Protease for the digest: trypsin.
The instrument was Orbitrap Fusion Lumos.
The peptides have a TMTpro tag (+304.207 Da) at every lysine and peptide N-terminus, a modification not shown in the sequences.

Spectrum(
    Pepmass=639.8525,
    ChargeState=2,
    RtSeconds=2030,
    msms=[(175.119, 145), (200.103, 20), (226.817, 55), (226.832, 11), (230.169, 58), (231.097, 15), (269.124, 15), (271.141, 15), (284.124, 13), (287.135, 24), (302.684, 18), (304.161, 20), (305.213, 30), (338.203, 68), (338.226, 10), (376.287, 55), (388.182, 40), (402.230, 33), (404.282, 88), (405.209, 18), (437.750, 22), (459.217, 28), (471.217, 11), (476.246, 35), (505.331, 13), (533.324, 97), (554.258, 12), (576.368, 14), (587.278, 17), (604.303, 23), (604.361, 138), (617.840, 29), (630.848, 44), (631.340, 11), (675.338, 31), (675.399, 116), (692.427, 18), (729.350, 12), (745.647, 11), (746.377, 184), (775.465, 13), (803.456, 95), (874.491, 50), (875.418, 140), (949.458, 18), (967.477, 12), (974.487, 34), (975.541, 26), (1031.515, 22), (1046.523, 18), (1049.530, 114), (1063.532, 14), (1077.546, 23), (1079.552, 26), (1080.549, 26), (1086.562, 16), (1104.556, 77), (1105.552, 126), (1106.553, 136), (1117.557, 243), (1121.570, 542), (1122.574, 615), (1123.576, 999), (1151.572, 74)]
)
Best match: VEAAQATER
Probability: 99%
Modified residues: only the fixed ones
Chemical formula: C47[13C]7H92N14[15N]2O19
Calculated mass: 1277.6900 Da
Explained intensity: 30%
Bond coverage: 8 of 8
Measured neutral mass: 1277.690 Da
Order not fixed by the main ion series: none
Fragment matches: {"y7": 746.377, "y1": 175.119, "y8": 875.418, "b3": 604.361, "b4": 675.399, "b2": 533.324, "b5": 803.456, "b1": 404.282, "a1": 376.287, "b6": 874.491, "precursor-H2O 2+": 630.848, "y3-NH3": 388.182, "y4": 476.246, "y6": 675.338, "intact tag": 305.213, "y4-NH3": 459.217, "b7": 975.541, "y2-NH3": 287.135, "y5": 604.303, "y2": 304.161, "y3": 405.209, "y5-NH3": 587.278, "internal AAQ": 271.141, "a3": 576.368, "a2": 505.331, "a5": 775.465, "y7-NH3": 729.350, "precursor-NH3 2+": 631.340}